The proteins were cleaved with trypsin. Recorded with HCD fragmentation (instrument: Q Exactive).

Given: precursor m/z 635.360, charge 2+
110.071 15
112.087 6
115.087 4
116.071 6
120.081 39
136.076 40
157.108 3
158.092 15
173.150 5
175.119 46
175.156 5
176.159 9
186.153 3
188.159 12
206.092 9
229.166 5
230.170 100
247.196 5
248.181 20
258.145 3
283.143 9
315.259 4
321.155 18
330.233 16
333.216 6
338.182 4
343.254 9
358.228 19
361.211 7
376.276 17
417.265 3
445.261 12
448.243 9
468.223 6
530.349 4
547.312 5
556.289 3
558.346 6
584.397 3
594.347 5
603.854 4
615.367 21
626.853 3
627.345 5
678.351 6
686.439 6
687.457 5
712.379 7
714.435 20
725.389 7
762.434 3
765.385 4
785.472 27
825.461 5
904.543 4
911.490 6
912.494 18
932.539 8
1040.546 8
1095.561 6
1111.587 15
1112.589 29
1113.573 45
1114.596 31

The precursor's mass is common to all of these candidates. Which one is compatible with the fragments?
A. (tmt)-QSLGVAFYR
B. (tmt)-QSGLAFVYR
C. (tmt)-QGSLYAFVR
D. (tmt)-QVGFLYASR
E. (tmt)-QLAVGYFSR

Candidate A. The number of matched b and y ions is 13 for A, 8 for B, 4 for C, 3 for D and 3 for E.

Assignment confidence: 99%
Annotated peaks: y1 (175.119), y2 (338.182), y4 (556.289), y6 (712.379), y7 (825.461), y8 (912.494), b1 (358.228), b2 (445.261), b3 (558.346), b4 (615.367), b5 (714.435), b6 (785.472), b7 (932.539), y1-H2O (157.108), y1-NH3 (158.092), y2-NH3 (321.155), y3-NH3 (468.223), a1 (330.233), a2 (417.265), a3 (530.349), a5 (686.439), a7 (904.543), parent-NH3²⁺ (626.853), int. SLG (258.145), imm(R-NH3) (112.087), imm(F) (120.081), imm(Y) (136.076), intact tag (230.170)